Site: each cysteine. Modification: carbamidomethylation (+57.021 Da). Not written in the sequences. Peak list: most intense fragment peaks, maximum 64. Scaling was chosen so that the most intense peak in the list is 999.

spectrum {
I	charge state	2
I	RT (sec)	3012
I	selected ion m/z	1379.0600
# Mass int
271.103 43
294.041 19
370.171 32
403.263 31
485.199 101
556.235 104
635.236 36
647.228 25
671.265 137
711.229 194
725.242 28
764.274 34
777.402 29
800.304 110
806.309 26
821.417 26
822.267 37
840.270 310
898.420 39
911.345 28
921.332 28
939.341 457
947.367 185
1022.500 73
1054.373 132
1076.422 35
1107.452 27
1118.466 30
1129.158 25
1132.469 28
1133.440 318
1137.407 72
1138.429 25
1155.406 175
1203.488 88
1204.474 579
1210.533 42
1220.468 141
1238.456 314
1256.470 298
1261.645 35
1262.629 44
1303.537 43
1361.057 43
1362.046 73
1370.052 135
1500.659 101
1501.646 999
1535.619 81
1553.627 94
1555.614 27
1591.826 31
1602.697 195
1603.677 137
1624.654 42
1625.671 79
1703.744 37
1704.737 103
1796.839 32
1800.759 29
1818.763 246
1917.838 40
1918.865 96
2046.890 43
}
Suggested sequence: DYEDGMEVDTTPTVAGQ[Deamidated]FEDADVDH
Chance of being right: 90%
Modified residues: deamidation on Q17
Elemental formula: C115H165N27O50S
Mass error: +4.9 ppm
Share of listed intensity explained: 79%
Backbone bonds with an ion: 17 of 24
Assignments: 271.103 = y2 | 370.171 = y3 | 485.199 = y4 | 556.235 = y5 | 671.265 = y6 | 711.229 = b6 | 800.304 = y7 | 822.267 = b7-H2O | 840.270 = b7 | 911.345 = a8 | 921.332 = b8-H2O | 939.341 = b8 | 947.367 = y8 | 1054.373 = b9 | 1076.422 = y9 | 1133.440 = y10 | 1137.407 = b10-H2O | 1155.406 = b10 | 1204.474 = y11 | 1238.456 = b11-H2O | 1256.470 = b11 | 1303.537 = y12 | 1370.052 = precursor-H2O²⁺ | 1501.646 = y14 | 1535.619 = b14-H2O | 1553.627 = b14 | 1602.697 = y15 | 1624.654 = b15 | 1625.671 = b15 iso1 | 1703.744 = y16 | 1800.759 = y17-H2O | 1818.763 = y17 | 1917.838 = y18 | 2046.890 = y19

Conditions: In terms of species, the sample is from Homo sapiens. These are HCD spectra.